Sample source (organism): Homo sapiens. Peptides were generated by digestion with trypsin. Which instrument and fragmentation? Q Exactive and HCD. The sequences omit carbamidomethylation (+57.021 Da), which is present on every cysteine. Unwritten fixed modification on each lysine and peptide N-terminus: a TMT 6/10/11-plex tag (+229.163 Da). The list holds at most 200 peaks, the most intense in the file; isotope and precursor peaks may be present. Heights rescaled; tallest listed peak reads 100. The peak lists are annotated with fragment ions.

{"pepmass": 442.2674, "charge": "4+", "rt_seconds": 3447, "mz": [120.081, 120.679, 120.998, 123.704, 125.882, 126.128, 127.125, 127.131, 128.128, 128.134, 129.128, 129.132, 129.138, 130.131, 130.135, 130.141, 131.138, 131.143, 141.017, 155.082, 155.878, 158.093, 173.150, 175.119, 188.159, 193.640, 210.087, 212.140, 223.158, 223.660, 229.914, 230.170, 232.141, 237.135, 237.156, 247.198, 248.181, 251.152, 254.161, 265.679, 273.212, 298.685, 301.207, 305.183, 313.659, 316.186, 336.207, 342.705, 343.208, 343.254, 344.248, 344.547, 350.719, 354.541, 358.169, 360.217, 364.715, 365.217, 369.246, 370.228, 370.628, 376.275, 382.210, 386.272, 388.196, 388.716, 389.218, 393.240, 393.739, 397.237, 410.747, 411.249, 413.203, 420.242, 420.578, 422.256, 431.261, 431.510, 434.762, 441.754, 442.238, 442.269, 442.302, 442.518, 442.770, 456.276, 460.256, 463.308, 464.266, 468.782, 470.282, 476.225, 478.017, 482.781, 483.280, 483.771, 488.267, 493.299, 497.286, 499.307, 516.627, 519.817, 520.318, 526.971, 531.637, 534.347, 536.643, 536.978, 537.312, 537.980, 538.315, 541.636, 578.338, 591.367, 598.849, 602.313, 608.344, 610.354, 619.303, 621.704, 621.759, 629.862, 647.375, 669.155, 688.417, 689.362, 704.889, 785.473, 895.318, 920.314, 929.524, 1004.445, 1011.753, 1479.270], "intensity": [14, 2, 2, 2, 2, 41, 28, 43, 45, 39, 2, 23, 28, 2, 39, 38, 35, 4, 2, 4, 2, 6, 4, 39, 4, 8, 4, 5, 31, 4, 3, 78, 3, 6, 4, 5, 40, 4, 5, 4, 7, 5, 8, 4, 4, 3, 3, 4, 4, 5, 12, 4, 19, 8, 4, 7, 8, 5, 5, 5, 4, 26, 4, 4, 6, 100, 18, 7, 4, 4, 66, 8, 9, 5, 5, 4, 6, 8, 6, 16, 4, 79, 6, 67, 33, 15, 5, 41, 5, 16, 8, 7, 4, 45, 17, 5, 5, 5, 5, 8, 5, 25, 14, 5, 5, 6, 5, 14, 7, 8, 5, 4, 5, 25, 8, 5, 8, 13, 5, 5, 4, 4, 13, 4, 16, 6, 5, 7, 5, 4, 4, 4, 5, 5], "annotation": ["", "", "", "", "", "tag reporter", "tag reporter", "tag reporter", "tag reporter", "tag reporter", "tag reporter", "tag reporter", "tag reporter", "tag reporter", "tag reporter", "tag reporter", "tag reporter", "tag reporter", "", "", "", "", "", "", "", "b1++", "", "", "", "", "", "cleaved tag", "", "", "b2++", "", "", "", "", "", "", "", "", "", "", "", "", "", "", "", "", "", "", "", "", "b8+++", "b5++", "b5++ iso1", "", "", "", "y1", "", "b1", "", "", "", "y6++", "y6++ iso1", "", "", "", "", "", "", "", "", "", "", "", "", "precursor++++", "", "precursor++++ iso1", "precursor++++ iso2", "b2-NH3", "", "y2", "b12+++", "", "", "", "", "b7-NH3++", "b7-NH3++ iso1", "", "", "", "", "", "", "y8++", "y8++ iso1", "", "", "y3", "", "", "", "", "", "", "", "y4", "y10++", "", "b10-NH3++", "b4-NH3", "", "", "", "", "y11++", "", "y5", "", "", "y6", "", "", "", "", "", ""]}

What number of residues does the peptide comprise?
Its length is 13 residues.

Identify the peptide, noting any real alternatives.
RSPGTPRPPGASK
Chance of being right: 99%

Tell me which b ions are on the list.
b1, b2, b5, b8 and b12.